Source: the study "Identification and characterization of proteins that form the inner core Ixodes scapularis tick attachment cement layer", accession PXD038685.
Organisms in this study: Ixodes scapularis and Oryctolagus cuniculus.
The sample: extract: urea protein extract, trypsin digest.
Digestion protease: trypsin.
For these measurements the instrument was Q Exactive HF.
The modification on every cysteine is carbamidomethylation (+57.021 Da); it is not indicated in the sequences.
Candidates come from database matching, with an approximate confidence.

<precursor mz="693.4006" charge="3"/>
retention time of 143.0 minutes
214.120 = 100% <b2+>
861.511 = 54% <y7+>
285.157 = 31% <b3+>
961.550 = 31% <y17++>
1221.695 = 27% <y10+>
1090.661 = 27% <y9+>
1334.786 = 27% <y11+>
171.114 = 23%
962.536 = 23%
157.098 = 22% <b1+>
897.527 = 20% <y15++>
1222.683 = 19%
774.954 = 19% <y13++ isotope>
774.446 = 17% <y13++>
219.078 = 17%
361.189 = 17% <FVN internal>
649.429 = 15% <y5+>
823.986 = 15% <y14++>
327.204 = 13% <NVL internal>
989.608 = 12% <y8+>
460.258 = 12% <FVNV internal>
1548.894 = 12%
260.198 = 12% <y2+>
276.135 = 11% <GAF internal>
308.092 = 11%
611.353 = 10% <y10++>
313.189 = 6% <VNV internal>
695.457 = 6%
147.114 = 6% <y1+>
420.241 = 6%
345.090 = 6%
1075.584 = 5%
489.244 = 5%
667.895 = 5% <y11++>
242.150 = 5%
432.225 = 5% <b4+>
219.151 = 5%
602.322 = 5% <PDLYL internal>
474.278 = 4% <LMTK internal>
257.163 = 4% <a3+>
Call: [Carbamyl]-IGAFVNVLMTKPDLYLLK
Reliability: strong, 85%
Other candidates: another sequence or form - very weak, 15%
Modified residues: carbamylation on the N-terminus | Calculated monoisotopic mass: 2077.1646 Da | Precursor mass error: +7.4 ppm | Residues the ladder does not order: N6-V7, P12-D13, L14-L16